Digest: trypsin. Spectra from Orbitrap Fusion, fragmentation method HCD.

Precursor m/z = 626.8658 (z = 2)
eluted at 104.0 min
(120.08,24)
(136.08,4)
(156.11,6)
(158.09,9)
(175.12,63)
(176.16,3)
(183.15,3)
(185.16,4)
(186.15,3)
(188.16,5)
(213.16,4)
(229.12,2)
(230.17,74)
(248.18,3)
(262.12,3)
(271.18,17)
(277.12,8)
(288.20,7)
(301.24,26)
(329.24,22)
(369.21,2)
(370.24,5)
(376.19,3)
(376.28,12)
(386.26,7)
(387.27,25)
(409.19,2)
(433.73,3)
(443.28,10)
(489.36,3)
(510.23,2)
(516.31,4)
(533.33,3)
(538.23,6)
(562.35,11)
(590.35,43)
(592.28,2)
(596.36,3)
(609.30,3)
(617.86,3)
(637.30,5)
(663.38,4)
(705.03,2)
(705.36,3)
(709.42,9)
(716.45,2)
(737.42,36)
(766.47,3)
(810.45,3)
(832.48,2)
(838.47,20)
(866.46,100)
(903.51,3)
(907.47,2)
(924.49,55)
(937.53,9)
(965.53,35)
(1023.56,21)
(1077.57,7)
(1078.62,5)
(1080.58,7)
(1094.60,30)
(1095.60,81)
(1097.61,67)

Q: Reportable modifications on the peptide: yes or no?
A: Modified: yes (a TMT 6/10/11-plex tag on the N-terminus).

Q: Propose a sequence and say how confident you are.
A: [TMT6plex]-VGGFFEVLR
Confidence: 0.99
Other possibilities: none in contention

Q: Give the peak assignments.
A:
120.08 immonium F
158.09 y1-NH3
175.12 y1
185.16 int(VL-CO)
213.16 int(VL)
229.12 int(EV)
230.17 whole tag
262.12 int(GGF)
271.18 y2-NH3
277.12 int(FE)
288.20 y2
301.24 a1
329.24 b1
370.24 y3-NH3
376.19 int(FEV)
386.26 b2
387.27 y3
409.19 int(GGFF)
443.28 b3
516.31 y4
562.35 a4
590.35 b4
617.86 parent-H2O(2+)
663.38 y5
709.42 a5
737.42 b5
810.45 y6
838.47 a6
866.46 b6
907.47 y8-NH3
924.49 y8
937.53 a7
965.53 b7
1078.62 b8

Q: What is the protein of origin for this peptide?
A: RE18886p (Smvt, Q8SXJ9), residues 225 to 233.

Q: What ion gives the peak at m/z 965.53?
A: The peak at m/z 965.53 is b7: the first 7 residues (VGGFFEV), charge 1+.

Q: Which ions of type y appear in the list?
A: y1, y2, y3, y4, y5, y6 and y8.